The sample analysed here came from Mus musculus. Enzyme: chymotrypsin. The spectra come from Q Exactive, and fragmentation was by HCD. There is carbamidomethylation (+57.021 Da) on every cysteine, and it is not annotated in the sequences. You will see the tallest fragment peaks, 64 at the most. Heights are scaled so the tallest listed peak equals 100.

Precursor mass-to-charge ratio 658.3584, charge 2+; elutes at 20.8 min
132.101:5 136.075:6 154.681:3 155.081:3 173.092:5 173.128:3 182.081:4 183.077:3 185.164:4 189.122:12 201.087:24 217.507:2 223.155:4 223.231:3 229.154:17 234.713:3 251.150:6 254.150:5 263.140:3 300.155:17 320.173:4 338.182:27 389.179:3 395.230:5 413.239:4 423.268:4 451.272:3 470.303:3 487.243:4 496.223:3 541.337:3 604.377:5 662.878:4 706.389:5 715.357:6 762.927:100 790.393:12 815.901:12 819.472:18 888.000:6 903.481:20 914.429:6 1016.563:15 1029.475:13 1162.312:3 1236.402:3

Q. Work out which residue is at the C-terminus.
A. Leucine or isoleucine, written L/I.

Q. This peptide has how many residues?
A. The peptide is 13 residues long.

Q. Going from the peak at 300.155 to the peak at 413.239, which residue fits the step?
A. Difference 113.084, in line with leucine or isoleucine (L/I) (residue mass 113.084).

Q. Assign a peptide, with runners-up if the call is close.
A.
1) EAVILDKATGEGL (confidence 99%)

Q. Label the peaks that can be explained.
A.
132.101  y1
189.122  y2
790.393  y8
903.481  y9
1016.563  y10
201.087  b2
300.155  b3
413.239  b4
183.077  b2-H2O
395.230  b4-H2O
173.092  a2

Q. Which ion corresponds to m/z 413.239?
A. Peak at m/z 413.239, assigned b4: the first 4 residues (EAVI), charge 1+.

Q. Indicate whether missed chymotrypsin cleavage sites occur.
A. 1; cleavage was missed after L5.

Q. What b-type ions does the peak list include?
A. b2, b3 and b4.

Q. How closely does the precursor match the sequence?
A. Calc. m/z 658.3588, error -0.6 ppm.